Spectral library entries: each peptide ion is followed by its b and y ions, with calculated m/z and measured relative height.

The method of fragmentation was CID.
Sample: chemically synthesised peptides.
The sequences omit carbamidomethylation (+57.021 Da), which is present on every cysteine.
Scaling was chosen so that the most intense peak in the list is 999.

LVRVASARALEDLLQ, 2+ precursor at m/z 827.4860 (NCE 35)
BEGIN PEAKS
260.160 (3) "y2"
349.221 (1) "b7^2+"
369.261 (24) "b3"
373.245 (1) "y3"
427.272 (21) "b8^2+"
462.791 (5) "b9^2+"
468.329 (6) "b4"
479.272 (1) "y8^2+"
488.271 (2) "y4"
519.333 (13) "b10^2+"
539.366 (13) "b5"
558.306 (1) "y10^2+"
583.854 (135) "b11^2+"
593.825 (10) "y11^2+"
617.314 (2) "y5"
626.398 (7) "b6"
641.367 (999) "b12^2+"
643.359 (8) "y12^2+"
697.909 (76) "b13^2+"
721.410 (17) "y13^2+"
730.398 (2) "y6"
754.451 (209) "b14^2+"
770.944 (8) "y14^2+"
801.435 (8) "y7"
853.537 (11) "b8"
924.574 (3) "b9"
957.536 (7) "y8"
1028.573 (10) "y9"
1037.658 (1) "b10"
1115.605 (14) "y10"
1166.700 (2) "b11"
1186.643 (24) "y11"
1281.727 (2) "b12"
1285.711 (42) "y12"
1394.811 (1) "b13"
1441.812 (1) "y13"
1507.896 (1) "b14"
END PEAKS

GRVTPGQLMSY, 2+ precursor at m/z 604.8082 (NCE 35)
BEGIN PEAKS
182.081 (40) "y1"
214.130 (11) "b2"
256.153 (1) "b5^2+"
269.113 (319) "y2"
313.198 (18) "b3"
348.693 (5) "b7^2+"
400.154 (105) "y3"
405.235 (135) "b8^2+"
414.246 (563) "b4"
470.755 (300) "b9^2+"
511.299 (4) "b5"
513.238 (137) "y4"
514.271 (999) "b10^2+"
568.320 (14) "b6"
576.298 (5) "y10^2+"
641.296 (9) "y5"
696.379 (226) "b7"
698.318 (9) "y6"
795.371 (518) "y7"
809.463 (320) "b8"
896.418 (28) "y8"
940.503 (571) "b9"
995.487 (9) "y9"
1027.535 (82) "b10"
END PEAKS

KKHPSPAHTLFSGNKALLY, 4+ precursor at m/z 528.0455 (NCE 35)
BEGIN PEAKS
182.081 (999) "y1"
193.452 (9) "b5^3+"
246.158 (8) "b4^2+"
257.197 (93) "b2"
289.674 (226) "b5^2+"
295.165 (446) "y2"
295.168 (446) "b8^3+"
304.194 (110) "y5^2+"
328.851 (268) "b9^3+"
338.200 (40) "b6^2+"
366.545 (821) "b10^3+"
373.719 (39) "b7^2+"
389.727 (33) "y7^2+"
394.256 (292) "b3"
408.249 (61) "y3"
415.568 (576) "b11^3+"
433.243 (163) "y8^2+"
442.248 (241) "b8^2+"
455.250 (76) "y12^3+"
463.586 (256) "b13^3+"
478.930 (154) "y13^3+"
479.286 (154) "y4"
492.772 (406) "b9^2+"
501.600 (120) "b14^3+"
506.777 (412) "y9^2+"
511.280 (257) "y14^3+"
540.291 (280) "y15^3+"
544.299 (119) "b15^3+"
549.314 (590) "b10^2+"
563.319 (65) "y10^2+"
567.978 (307) "b16^3+"
572.642 (343) "y16^3+"
578.341 (54) "b5"
605.672 (876) "b17^3+"
618.328 (119) "y17^3+"
622.849 (549) "b11^2+"
661.027 (192) "y18^3+"
666.365 (146) "b12^2+"
682.372 (52) "y12^2+"
694.875 (74) "b13^2+"
717.891 (38) "y13^2+"
721.424 (106) "y6"
746.431 (46) "b7"
751.897 (190) "b14^2+"
766.417 (501) "y14^2+"
778.446 (240) "y7"
815.944 (57) "b15^2+"
851.463 (131) "b16^2+"
858.459 (30) "y16^2+"
865.478 (311) "y8"
883.490 (15) "b8"
908.005 (409) "b17^2+"
964.547 (3) "b18^2+"
984.537 (2) "b9"
1012.546 (476) "y9"
1097.621 (1) "b10"
1125.630 (10) "y10"
1226.678 (1) "y11"
1618.859 (1) "y15"
END PEAKS

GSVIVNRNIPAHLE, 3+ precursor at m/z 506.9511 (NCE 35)
BEGIN PEAKS
145.061 (1) "b2"
148.060 (36) "y1"
235.124 (48) "y4^2+"
244.129 (54) "b3"
261.145 (102) "y2"
283.650 (180) "y5^2+"
340.192 (13) "y6^2+"
357.213 (90) "b4"
363.716 (93) "b7^2+"
397.214 (22) "y7^2+"
398.203 (25) "y3"
420.738 (110) "b8^2+"
456.282 (86) "b5"
469.241 (544) "y4"
475.264 (122) "y8^2+"
477.280 (671) "b9^2+"
532.286 (115) "y9^2+"
561.325 (22) "b11^2+"
566.293 (999) "y5"
570.325 (30) "b6"
581.820 (341) "y10^2+"
638.362 (661) "y11^2+"
679.377 (113) "y6"
686.396 (277) "b13^2+"
687.896 (456) "y12^2+"
726.426 (20) "b7"
731.412 (18) "y13^2+"
793.420 (52) "y7"
840.469 (67) "b8"
949.521 (1) "y8"
953.553 (51) "b9"
1063.564 (1) "y9"
1162.633 (1) "y10"
END PEAKS

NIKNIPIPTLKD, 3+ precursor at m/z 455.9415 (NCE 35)
BEGIN PEAKS
134.045 (4) "y1"
188.116 (1) "y3^2+"
228.134 (47) "b2"
235.640 (1) "b4^2+"
238.639 (1) "y4^2+"
262.140 (7) "y2"
287.166 (816) "y5^2+"
292.182 (8) "b5^2+"
340.708 (983) "b6^2+"
356.229 (22) "b3"
375.224 (64) "y3"
392.234 (99) "y7^2+"
397.250 (999) "b7^2+"
445.777 (18) "b8^2+"
448.776 (4) "y8^2+"
470.272 (7) "b4"
476.271 (28) "y4"
496.300 (8) "b9^2+"
505.798 (3) "y9^2+"
552.842 (18) "b10^2+"
569.845 (39) "y10^2+"
573.324 (942) "y5"
583.356 (100) "b5"
616.890 (49) "b11^2+"
626.387 (8) "y11^2+"
680.409 (18) "b6"
686.408 (18) "y6"
783.461 (24) "y7"
793.493 (254) "b7"
1104.678 (1) "b10"
END PEAKS

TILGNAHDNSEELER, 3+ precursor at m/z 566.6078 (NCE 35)
BEGIN PEAKS
175.119 (1) "y1"
209.126 (1) "y3^2+"
215.139 (60) "b2"
273.648 (1) "y4^2+"
304.162 (1) "y2"
328.223 (11) "b3"
338.169 (1) "y5^2+"
354.195 (1) "b7^2+"
381.685 (1) "y6^2+"
385.245 (1) "b4"
417.246 (2) "y3"
468.730 (1) "b9^2+"
496.220 (3) "y8^2+"
499.287 (2) "b5"
512.246 (2) "b10^2+"
546.288 (8) "y4"
576.768 (1) "b11^2+"
600.268 (3) "y10^2+"
641.289 (1) "b12^2+"
675.331 (2) "y5"
685.800 (113) "y12^2+"
707.383 (1) "b7"
742.342 (999) "y13^2+"
762.352 (2) "b14^2+"
762.363 (2) "y6"
798.884 (3) "y14^2+"
876.406 (2) "y7"
936.453 (1) "b9"
991.433 (1) "y8"
1128.492 (1) "y9"
1152.528 (1) "b11"
END PEAKS

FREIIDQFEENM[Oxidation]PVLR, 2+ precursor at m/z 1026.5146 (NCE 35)
BEGIN PEAKS
288.203 (1) "y2"
304.177 (10) "b2"
387.271 (6) "y3"
433.219 (16) "b3"
484.324 (44) "y4"
502.247 (5) "y8^2+"
525.274 (1) "b8^2+"
546.303 (13) "b4"
575.782 (1) "y9^2+"
631.360 (25) "y5"
639.811 (2) "y10^2+"
654.317 (3) "b10^2+"
659.388 (37) "b5"
697.324 (2) "y11^2+"
711.338 (3) "b11^2+"
745.403 (47) "y6"
774.414 (999) "b6"
784.856 (7) "b12^2+"
810.409 (77) "y13^2+"
833.383 (4) "b13^2+"
874.445 (60) "y7"
902.473 (25) "b7"
939.459 (25) "b15^2+"
952.980 (13) "y15^2+"
1003.488 (53) "y8"
1049.542 (14) "b8"
1150.556 (27) "y9"
1178.584 (110) "b9"
1278.615 (359) "y10"
1307.627 (115) "b10"
1393.642 (60) "y11"
1421.670 (30) "b11"
1506.726 (13) "y12"
1568.705 (31) "b12"
1619.810 (13) "y13"
1665.758 (1) "b13"
1748.852 (12) "y14"
1764.826 (4) "b14"
1877.910 (24) "b15"
1904.953 (1) "y15"
END PEAKS

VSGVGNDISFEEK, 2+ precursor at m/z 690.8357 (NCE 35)
BEGIN PEAKS
244.129 (37) "b3"
276.155 (49) "y2"
343.198 (87) "b4"
400.219 (34) "b5"
405.198 (60) "y3"
434.208 (2) "y7^2+"
491.230 (3) "y8^2+"
514.262 (26) "b6"
519.741 (21) "y9^2+"
552.266 (119) "y4"
569.275 (51) "y10^2+"
597.786 (393) "y11^2+"
629.289 (62) "b7"
639.298 (465) "y5"
641.302 (327) "y12^2+"
742.373 (82) "b8"
752.383 (174) "y6"
829.405 (20) "b9"
867.409 (156) "y7"
976.473 (32) "b10"
981.452 (190) "y8"
1038.474 (999) "y9"
1105.516 (61) "b11"
1137.542 (56) "y10"
1194.564 (149) "y11"
1234.559 (33) "b12"
1281.596 (24) "y12"
END PEAKS

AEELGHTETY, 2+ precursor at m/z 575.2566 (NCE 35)
BEGIN PEAKS
182.081 (312) "y1"
201.087 (229) "b2"
283.129 (501) "y2"
319.151 (1) "b6^2+"
325.643 (4) "y5^2+"
330.130 (188) "b3"
354.153 (10) "y6^2+"
369.674 (3) "b7^2+"
412.171 (14) "y3"
434.196 (29) "b8^2+"
443.214 (148) "b4"
475.217 (394) "y8^2+"
484.720 (564) "b9^2+"
500.235 (17) "b5"
513.219 (48) "y4"
539.738 (45) "y9^2+"
637.294 (124) "b6"
650.278 (45) "y5"
707.299 (415) "y6"
738.342 (53) "b7"
820.384 (307) "y7"
867.384 (730) "b8"
949.426 (435) "y8"
968.432 (999) "b9"
1078.469 (2) "y9"
END PEAKS

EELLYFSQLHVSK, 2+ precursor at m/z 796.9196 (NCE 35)
BEGIN PEAKS
234.145 (39) "y2"
259.092 (72) "b2"
333.213 (97) "y3"
356.211 (13) "y6^2+"
372.177 (172) "b3"
470.272 (287) "y4"
473.261 (24) "y8^2+"
485.261 (96) "b4"
554.793 (95) "y9^2+"
583.356 (161) "y5"
611.335 (181) "y10^2+"
648.324 (112) "b5"
667.877 (406) "y11^2+"
680.351 (2) "b11^2+"
711.415 (262) "y6"
723.867 (25) "b12^2+"
732.398 (62) "y12^2+"
882.424 (28) "b7"
945.515 (910) "y8"
1010.483 (62) "b8"
1108.579 (999) "y9"
1123.567 (140) "b9"
1221.663 (216) "y10"
1260.626 (143) "b10"
1334.747 (27) "y11"
1359.694 (238) "b11"
1446.726 (67) "b12"
END PEAKS

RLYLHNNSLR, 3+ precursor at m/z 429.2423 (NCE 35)
BEGIN PEAKS
175.119 (74) "y1"
217.132 (2) "b3^2+"
245.143 (2) "y4^2+"
270.192 (21) "b2"
273.674 (2) "b4^2+"
288.203 (35) "y2"
302.164 (19) "y5^2+"
342.203 (547) "b5^2+"
370.694 (265) "y6^2+"
375.235 (150) "y3"
399.224 (344) "b6^2+"
433.256 (63) "b3"
456.246 (101) "b7^2+"
489.278 (379) "y4"
499.762 (110) "b8^2+"
508.767 (29) "y8^2+"
546.340 (999) "b4"
565.309 (48) "y9^2+"
603.321 (926) "y5"
683.399 (115) "b5"
740.380 (60) "y6"
797.442 (6) "b6"
853.464 (10) "y7"
998.517 (1) "b8"
1016.527 (6) "y8"
END PEAKS